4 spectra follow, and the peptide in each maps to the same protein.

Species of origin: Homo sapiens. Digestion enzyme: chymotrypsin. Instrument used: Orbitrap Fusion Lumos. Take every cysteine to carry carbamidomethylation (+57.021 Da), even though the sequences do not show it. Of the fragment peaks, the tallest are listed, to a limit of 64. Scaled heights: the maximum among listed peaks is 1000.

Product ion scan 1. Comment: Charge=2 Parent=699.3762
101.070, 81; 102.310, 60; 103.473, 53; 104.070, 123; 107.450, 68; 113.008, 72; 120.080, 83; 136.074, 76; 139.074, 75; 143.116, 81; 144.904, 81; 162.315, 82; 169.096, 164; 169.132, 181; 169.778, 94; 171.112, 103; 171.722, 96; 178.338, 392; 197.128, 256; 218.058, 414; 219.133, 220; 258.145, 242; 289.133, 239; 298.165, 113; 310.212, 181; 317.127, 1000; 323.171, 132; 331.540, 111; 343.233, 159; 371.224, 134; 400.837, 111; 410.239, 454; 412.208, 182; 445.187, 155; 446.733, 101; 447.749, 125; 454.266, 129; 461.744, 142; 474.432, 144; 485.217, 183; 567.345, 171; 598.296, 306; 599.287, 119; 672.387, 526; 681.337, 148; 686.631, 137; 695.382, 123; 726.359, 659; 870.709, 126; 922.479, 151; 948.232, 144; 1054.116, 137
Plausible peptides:
1. CGVPAIQPVLSGLS (99%)
Annotated peaks: 317.13 b_3, 726.36 b_7, 672.39 y_7, 410.24 internal PAIQ, 218.06 b_2, 598.30 b_6, 197.13 internal VP, 258.15 y_3-H2O, 289.13 a_3, 219.13 y_2, 485.22 b_5, 169.13 internal VP-CO, 310.21 internal PVL, 567.35 internal PVLSGL, 169.10 internal PA, 922.48 b_9, 371.22 internal LSGL, 454.27 internal PVLSG, 171.11 internal GL, 143.12 internal GL-CO, 101.07 immonium Q

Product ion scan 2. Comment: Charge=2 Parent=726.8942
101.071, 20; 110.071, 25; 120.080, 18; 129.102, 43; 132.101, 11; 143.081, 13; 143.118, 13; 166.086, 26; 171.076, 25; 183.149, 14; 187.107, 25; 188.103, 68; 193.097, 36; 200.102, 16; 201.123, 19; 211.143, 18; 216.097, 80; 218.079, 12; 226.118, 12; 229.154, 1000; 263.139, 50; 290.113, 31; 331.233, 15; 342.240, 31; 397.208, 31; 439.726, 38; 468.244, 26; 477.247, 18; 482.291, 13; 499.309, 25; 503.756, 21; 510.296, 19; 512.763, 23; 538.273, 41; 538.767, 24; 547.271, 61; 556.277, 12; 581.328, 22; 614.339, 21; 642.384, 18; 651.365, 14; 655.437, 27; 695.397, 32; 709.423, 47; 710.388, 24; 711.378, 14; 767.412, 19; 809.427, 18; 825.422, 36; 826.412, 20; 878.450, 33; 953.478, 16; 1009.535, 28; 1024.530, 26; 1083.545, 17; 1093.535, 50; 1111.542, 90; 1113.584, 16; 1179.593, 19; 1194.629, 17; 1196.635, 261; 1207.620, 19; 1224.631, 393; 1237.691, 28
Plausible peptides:
1. NTPDRLQQASLPL (99%)
Annotated peaks: 229.15 y_2, 1224.63 b_11, 1196.64 a_11, 1111.54 b_10, 216.10 b_2, 188.10 a_2, 547.27 b_10-H2O^2, 1093.54 b_10-H2O, 825.42 b_7, 342.24 y_3, 1237.69 y_11, 1024.53 b_9, 468.24 b_8-H2O^2, 512.76 b_9^2, 503.76 b_9-H2O^2, 101.07 immonium Q, 201.12 internal SL, 1207.62 b_11-NH3, 477.25 b_8^2, 211.14 y_2-H2O, 1083.55 a_10, 953.48 b_8, 200.10 internal QA, 482.29 y_5-H2O, 556.28 b_10^2, 132.10 y_1

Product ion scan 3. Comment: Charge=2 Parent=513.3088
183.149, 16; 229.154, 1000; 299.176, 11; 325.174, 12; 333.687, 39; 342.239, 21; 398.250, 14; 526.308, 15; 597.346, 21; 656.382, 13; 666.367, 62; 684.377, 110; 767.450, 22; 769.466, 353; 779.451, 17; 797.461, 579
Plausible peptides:
1. RLQQASLPL (99%)
Annotated peaks: 229.15 y_2, 797.46 b_7, 769.47 a_7, 684.38 b_6, 666.37 b_6-H2O, 333.69 b_6-H2O^2, 597.35 b_5, 342.24 y_3, 779.45 b_7-H2O, 526.31 b_4, 398.25 b_3, 656.38 a_6, 299.18 b_5^2

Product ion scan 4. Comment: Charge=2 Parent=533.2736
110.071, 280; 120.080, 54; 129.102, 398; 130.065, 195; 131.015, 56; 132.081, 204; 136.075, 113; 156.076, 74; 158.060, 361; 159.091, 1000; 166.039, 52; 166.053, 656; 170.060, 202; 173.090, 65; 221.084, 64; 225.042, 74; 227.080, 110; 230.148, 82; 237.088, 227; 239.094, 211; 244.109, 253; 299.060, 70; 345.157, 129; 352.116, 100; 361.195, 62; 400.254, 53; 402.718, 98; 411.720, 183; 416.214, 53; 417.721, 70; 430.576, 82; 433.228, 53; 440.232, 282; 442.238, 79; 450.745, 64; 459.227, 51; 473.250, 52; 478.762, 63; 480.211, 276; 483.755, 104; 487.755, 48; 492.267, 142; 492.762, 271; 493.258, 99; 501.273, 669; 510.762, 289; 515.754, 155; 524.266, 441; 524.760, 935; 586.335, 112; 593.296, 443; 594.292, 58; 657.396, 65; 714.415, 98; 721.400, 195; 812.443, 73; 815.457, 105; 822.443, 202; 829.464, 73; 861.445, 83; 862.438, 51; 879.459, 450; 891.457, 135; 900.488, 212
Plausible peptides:
1. WGTKIKDAM[Oxidation] (99%)
Annotated peaks: 159.09 immonium W, 524.76 precursor-NH3^2, 501.27 precursor-CH4SO^2, 166.05 y_1, 879.46 y_8, 593.30 y_5, 524.27 precursor-H2O^2, 440.23 y_8^2, 480.21 y_4, 244.11 b_2, 237.09 y_2, 900.49 b_8, 822.44 y_7, 721.40 y_6, 411.72 y_7^2, 345.16 b_3, 586.34 b_5, 815.46 y_8-CH4SO, 352.12 y_3, 402.72 y_7-H2O^2, 861.45 y_8-H2O, 230.15 internal TK, 442.24 b_8-NH3^2, 812.44 b_7-NH3, 829.46 b_7, 657.40 y_6-CH4SO, 173.09 y_2-CH4SO, 450.75 b_8^2, 361.20 y_6^2, 400.25 internal GTKI, 416.21 y_4-CH4SO, 473.25 b_4, 862.44 y_8-NH3

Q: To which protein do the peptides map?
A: Chymotrypsinogen A (P00766, Bos taurus).

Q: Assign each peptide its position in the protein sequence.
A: CGVPAIQPVLSGLS (1-14), NTPDRLQQASLPL (150-162), RLQQASLPL (154-162), WGTKIKDAM (172-180).

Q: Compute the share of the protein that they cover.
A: The peptides include 36 of the 245 residues of the protein (15%).